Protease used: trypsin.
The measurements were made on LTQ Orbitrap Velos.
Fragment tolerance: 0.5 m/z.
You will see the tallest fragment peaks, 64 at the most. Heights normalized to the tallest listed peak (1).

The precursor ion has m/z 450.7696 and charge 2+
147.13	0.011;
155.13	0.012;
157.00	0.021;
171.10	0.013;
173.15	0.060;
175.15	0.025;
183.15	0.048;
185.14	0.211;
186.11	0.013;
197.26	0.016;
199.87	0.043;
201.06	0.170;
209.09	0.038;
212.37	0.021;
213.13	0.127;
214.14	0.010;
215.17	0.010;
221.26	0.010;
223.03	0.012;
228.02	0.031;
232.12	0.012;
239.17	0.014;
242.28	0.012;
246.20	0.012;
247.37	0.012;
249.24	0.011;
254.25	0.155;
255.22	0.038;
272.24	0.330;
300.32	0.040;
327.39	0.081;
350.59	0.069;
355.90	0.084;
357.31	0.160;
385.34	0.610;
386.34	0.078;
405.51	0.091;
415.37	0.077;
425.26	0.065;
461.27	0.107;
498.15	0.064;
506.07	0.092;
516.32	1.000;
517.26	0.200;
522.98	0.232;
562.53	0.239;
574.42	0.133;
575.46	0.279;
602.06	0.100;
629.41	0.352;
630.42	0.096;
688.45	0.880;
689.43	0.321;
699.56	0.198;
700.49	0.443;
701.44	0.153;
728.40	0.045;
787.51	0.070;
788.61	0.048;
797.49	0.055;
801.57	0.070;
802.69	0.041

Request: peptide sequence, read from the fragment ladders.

The neutral mass is 899.525 Da for the 2+ precursor at m/z 450.7696.

The y ions, taken from the C-terminus, build up from water plus a proton (19.018):
y1 175.15: +156.13 = R
y ion 516.32: +341.17 = residues left unassigned
y ion 629.41: +113.09 = L/I
y ion 700.49: +71.08 = A
y ion 787.51: +87.02 = S
End of the y ladder to MH+: 113.02 = L/I

From these steps alone: LSAL(341.17 Da)R. L = Leu or Ile.

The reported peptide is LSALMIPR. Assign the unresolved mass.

The gap of 341.17 is MIP, calculated 341.177.
Whole peptide: calculated 899.526 Da, measured 899.525.

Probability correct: 0.99
Peak annotations:
- 173.15: a2
- 175.15: y1
- 183.15: b2-H2O
- 201.06: b2
- 254.25: b3-H2O or y2-H2O
- 272.24: y2 or b3
- 357.31: a4
- 385.34: y3 or b4
- 516.32: y4
- 517.26: y4 iso1
- 629.41: y5
- 630.42: y5 iso1
- 700.49: y6
- 701.44: y6 iso1
- 787.51: y7